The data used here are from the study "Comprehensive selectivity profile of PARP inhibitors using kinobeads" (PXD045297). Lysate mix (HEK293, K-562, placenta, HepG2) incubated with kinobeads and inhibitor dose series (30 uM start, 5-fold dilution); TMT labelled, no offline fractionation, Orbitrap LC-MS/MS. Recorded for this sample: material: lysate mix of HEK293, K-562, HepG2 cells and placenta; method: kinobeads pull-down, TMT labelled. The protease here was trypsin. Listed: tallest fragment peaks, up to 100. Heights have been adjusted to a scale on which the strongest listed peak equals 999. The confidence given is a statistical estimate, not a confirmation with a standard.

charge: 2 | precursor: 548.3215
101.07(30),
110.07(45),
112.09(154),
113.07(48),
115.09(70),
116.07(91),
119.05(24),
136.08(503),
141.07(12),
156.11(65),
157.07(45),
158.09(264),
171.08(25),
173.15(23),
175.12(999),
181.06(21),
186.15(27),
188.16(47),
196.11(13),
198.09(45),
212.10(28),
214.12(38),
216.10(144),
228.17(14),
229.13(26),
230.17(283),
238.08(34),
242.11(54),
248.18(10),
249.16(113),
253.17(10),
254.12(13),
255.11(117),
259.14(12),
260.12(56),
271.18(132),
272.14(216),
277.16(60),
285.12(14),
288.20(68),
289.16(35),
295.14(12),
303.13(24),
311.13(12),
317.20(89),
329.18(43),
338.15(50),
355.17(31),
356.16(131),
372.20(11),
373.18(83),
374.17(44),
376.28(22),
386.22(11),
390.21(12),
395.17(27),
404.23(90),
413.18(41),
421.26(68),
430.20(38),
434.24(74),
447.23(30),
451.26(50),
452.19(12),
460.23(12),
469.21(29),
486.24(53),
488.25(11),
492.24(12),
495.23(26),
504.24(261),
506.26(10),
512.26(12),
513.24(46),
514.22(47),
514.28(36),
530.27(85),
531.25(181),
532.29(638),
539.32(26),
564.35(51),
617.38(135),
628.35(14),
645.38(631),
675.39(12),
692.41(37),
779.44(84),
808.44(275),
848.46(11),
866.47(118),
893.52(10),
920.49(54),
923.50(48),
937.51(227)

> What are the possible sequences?
(tmt)-SSQLYLR
Conf.: 98%
Alternatives: none

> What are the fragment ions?
101.07	immonium Q
112.09	immonium R-NH3
136.08	immonium Y
158.09	y1-NH3
175.12	y1
198.09	int(SQ-H2O)
216.10	int(SQ)
230.17	intact tag
249.16	int(LY-CO)
271.18	y2-NH3
277.16	int(LY)
288.20	y2
317.20	b1
329.18	int(SQL)
386.22	b2-H2O
404.23	b2
434.24	y3-NH3
451.26	y3
492.24	int(SQLY)
514.28	b3-H2O
532.29	b3
539.32	parent-H2O++
564.35	y4
617.38	a4
628.35	b4-NH3
645.38	b4
675.39	y5-NH3
692.41	y5
779.44	y6
808.44	b5

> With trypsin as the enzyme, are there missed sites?
No missed cleavages.